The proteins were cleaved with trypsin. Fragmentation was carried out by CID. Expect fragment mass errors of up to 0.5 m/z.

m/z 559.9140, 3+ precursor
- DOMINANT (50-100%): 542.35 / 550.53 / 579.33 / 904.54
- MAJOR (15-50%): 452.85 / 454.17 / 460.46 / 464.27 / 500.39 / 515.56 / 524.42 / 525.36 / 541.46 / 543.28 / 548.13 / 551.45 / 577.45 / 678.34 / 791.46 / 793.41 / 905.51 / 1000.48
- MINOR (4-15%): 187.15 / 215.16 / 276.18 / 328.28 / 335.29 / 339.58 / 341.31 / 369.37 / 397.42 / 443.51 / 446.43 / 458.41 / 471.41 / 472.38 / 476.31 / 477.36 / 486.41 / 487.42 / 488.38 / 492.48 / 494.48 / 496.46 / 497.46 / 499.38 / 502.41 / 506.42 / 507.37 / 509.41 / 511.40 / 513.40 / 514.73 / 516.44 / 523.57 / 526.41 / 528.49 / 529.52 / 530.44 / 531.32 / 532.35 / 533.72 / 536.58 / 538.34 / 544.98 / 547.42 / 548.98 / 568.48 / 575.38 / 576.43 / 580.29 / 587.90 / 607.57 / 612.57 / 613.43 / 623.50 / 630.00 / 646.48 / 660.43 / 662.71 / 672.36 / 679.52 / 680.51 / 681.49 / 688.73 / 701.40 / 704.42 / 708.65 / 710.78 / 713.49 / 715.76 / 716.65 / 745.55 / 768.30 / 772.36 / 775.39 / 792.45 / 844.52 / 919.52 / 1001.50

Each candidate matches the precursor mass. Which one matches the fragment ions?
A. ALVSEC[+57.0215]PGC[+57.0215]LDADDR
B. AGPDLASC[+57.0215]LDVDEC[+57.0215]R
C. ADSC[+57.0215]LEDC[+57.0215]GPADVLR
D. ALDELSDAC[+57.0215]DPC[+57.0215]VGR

B
Tally of matched b and y ions: 5 for A, 16 for B, 5 for C and 4 for D.

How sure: 99%
Assigned peaks: 335.29 is y2; 341.31 is b4; 443.51 is b9++; 454.17 is b5 or y7++; 464.27 is y3; 507.37 is b6-H2O; 525.36 is b6; 526.41 is b6 13C; 533.72 is y8++; 541.46 is b11-H2O++; 550.53 is b11++; 577.45 is y9++; 579.33 is y4; 580.29 is y4 13C; 672.36 is b13++; 678.34 is y5; 679.52 is y5 13C; 772.36 is b8; 793.41 is y6; 1000.48 is b10; 1001.50 is b10 13C